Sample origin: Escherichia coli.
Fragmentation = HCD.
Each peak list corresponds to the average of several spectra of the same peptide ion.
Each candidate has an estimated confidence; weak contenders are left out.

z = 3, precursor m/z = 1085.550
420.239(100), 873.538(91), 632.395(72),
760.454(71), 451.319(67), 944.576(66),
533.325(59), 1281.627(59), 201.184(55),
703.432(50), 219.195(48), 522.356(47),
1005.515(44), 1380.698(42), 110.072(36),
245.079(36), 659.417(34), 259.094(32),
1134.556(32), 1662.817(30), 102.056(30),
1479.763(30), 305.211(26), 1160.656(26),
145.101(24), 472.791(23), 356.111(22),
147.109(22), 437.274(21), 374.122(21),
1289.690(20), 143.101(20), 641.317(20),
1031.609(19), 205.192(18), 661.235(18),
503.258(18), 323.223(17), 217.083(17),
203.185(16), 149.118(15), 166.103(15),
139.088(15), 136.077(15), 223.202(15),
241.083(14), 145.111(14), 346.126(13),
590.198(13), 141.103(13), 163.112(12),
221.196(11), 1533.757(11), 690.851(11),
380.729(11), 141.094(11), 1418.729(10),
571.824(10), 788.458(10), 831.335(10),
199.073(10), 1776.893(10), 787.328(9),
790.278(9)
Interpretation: (+304.21)-DIVAGIASEEEDEIVVFEGC(+57.02)EHAK(+304.21) - 99%
Calculated mass: 3253.6274 Da | Explained intensity: 73% | Bonds covered: 22 of 23 | From protein: Fructose-1,6-bisphosphatase class 1 (fbp, P0A993) | Location: 81-104
Marked peaks: y1 at 451.319; y2 at 522.356; y3 at 659.417; y4 at 788.458; y6 at 1005.515; y6(2+) at 503.258; y7 at 1134.556; y8 at 1281.627; y8(2+) at 641.317; y9 at 1380.698; y9(2+) at 690.851; y10 at 1479.763; b1 at 420.239; b2 at 533.325; b3 at 632.395; b4 at 703.432; b5 at 760.454; b6 at 873.538; b7 at 944.576; b8 at 1031.609; b9 at 1160.656; b10 at 1289.690; b11 at 1418.729; b12 at 1533.757; b13 at 1662.817; int SE-H2O at 199.073; int SE at 217.083; int EE-H2O at 241.083; int ED at 245.079; int EE at 259.094; int SEE at 346.126; int EED-H2O at 356.111; int EED at 374.122; imm E at 102.056; imm H at 110.072; intact tag at 305.211